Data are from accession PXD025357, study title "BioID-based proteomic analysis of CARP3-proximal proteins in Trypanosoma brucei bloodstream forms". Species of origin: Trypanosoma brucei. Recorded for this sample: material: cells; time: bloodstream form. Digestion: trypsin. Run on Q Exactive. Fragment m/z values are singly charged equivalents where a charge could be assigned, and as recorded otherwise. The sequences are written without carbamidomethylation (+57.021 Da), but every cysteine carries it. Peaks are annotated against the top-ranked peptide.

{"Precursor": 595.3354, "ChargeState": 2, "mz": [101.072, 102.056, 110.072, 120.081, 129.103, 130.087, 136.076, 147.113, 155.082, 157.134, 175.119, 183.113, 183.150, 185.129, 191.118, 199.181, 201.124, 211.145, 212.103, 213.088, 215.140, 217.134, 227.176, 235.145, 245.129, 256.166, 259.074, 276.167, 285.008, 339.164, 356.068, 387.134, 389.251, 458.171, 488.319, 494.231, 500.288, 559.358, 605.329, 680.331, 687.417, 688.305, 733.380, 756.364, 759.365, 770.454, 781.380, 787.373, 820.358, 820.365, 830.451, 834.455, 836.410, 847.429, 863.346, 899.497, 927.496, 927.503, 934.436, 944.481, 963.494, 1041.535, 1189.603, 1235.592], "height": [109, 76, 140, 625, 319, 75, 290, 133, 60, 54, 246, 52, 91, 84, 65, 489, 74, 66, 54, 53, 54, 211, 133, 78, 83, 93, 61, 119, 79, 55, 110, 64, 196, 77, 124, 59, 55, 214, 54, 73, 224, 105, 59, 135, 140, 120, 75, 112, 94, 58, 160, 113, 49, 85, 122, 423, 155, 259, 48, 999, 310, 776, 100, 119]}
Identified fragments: {"a2": 199.181, "y8-CH4SO": 899.497, "y8": 963.494, "y1": 175.119, "y6": 687.417, "y5": 559.358, "y3": 389.251, "b2": 227.176, "y4": 488.319, "y7-CH4SO": 770.454, "y2": 276.167, "y7": 834.455, "imm. Q": 101.072, "imm. E": 102.056}
Peptide: LIEM(+15.99)QAVITR
Estimated confidence: 0.99
Mods: oxidation on M4; Chemical formula: C51H92N14O16S; Monoisotopic mass: 1188.6536 Da; Cleavages seen: 8 of 9; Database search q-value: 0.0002; Species: Trypanosoma brucei; Order taken from the database: none